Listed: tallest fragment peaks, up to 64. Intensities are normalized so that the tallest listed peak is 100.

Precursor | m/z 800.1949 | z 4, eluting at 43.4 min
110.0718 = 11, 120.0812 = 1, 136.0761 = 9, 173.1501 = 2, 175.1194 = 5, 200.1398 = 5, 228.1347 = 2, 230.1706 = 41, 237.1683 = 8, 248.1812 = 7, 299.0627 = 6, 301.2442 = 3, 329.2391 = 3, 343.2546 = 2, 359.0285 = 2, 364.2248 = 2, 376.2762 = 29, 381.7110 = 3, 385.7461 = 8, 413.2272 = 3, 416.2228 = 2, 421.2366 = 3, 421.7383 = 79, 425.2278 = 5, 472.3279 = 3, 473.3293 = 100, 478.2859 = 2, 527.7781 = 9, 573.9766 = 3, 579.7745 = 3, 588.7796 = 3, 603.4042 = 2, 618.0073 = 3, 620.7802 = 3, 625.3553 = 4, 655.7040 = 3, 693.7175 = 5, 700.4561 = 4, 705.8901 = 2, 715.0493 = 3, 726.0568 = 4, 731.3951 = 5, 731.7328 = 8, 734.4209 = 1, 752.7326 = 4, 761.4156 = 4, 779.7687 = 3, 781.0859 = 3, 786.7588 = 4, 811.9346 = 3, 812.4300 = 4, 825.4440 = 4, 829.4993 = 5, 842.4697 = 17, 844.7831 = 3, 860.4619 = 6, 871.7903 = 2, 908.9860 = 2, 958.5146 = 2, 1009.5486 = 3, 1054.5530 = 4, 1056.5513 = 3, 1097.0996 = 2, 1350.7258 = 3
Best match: [+229.1629]-VRQNDPDM[+15.9949]K[+229.1629]ELNLNNIENIPK[+229.1629], 90%
Modifications: a TMT 6/10/11-plex tag on the N-terminus, oxidation on M8, a TMT 6/10/11-plex tag on K9 and a TMT 6/10/11-plex tag on K21
Calculated mass: 3196.7483 Da
Precursor error: +0.7 ppm
Matched intensity: 65%
Protein: Leiomodin-3 (Lmod3, E9QA62)
Location: 259-279
Observed mass: 3196.750 Da
Fragment assignments: y1 376.2762 | y2 473.3293 | y2^2 237.1683 | y4 700.4561 | y5 829.4993 | b1 329.2391 | b4^2 364.2248 | b5 842.4697 | b5^2 421.7383 | b7 1054.5530 | b7^2 527.7781 | b15^3 752.7326 | b5-17 825.4440 | b5-17^2 413.2272 | a1 301.2442 | int(LN-28) 200.1398 | int(LN) 228.1347 | intact tag 230.1706

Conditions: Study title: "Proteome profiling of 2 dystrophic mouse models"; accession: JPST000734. Organism: Mus musculus. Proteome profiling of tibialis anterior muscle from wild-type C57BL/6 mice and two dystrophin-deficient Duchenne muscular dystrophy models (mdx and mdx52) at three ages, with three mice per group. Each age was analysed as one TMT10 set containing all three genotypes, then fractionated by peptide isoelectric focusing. The sample: strain: C57BL/6 background; material: tibialis anterior muscle; health: mixed: healthy and Duchenne muscular dystrophy models; time: 16 weeks of age; multiplexed genotypes: wild type, mdx, mdx52 (3 mice each); fraction: IEF fraction 70. Digest: trypsin. Recorded with HCD fragmentation (instrument: Q Exactive).